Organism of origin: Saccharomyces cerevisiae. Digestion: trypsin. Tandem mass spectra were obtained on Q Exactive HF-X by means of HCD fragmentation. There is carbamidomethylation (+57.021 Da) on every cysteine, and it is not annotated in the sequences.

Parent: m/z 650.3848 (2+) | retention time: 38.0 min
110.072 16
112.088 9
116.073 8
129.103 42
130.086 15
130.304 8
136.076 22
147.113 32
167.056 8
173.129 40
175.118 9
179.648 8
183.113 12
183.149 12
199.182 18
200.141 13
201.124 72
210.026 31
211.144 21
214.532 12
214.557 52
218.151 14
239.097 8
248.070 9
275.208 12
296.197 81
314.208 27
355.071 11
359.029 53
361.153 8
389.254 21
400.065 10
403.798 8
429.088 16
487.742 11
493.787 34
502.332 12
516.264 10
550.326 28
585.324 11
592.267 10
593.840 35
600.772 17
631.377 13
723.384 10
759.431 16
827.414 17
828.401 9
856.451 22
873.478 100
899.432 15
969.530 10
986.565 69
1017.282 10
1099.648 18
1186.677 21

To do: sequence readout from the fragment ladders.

With a charge of 2+, the precursor at m/z 650.3848 amounts to 1298.755 Da as a neutral molecule.

Here is the y series, read from the C-terminus and starting from water plus a proton (19.018):
y1 147.113: +128.095 = K
y2 275.208: +128.095 = K
y3 389.254: +114.046 = N
y4 502.332: +113.078 = L/I
y5 631.377: +129.045 = E
y6 759.431: +128.054 = Q
y7 873.478: +114.047 = N
y8 986.565: +113.087 = L/I
y9 1099.648: +113.083 = L/I
y10 1186.677: +87.029 = S
The whole peptide (MH+) lies 113.09 above the last y ion, matching L/I

Stepping through the b ions from the N-terminus, beginning from a proton (1.007):
b2 201.124: +200.117 = a gap, perhaps L/I + S, or T + V
b3 314.208: +113.084 = L/I

The sequence assigned to this spectrum is ISIINQELNKK, and its computed mass is 1298.756 Da. These steps cannot tell L from I.

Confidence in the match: near certain, 99%
Interpreted peaks:
ion	m/z
y7	873.478
b3-H2O	296.197
b2	201.124
y8	986.565
y1-H2O	129.103
a2	173.129
y10++	593.840
y8++	493.787
y1	147.113
y9++	550.326
b3	314.208
y7-NH3	856.451
y3	389.254
y10	1186.677
y9	1099.648
y6	759.431
y1-NH3	130.086
y5	631.377
b2-H2O	183.113
y4	502.332
y2	275.208
y8-NH3	969.530